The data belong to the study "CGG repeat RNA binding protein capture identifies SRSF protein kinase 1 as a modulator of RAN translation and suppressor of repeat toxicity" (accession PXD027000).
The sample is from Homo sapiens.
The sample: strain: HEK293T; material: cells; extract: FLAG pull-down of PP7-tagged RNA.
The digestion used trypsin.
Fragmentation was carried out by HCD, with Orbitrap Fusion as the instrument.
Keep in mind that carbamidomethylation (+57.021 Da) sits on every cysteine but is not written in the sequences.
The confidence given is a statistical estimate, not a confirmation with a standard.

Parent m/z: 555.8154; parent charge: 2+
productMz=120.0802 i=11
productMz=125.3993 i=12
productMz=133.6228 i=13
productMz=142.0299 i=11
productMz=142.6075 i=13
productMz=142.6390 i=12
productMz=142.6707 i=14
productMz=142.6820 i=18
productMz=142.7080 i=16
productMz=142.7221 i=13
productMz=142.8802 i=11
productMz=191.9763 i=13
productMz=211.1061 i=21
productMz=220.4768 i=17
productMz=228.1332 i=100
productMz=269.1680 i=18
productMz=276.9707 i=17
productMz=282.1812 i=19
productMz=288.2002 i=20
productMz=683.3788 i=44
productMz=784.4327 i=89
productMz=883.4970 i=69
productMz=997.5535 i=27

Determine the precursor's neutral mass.
Neutral mass = 2 × (m/z − 1.00728) = 1109.616 Da.

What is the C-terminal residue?
Residue: lysine (K).

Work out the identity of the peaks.
* 269.17 = y2
* 683.38 = y6
* 784.43 = y7
* 883.50 = y8
* 997.55 = y9
* 228.13 = b2
* 211.11 = b2-NH3

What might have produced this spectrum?
LNVTDSVINK[Label:13C(6)15N(2)]
Estimated confidence: almost certain, 99%

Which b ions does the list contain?
b2.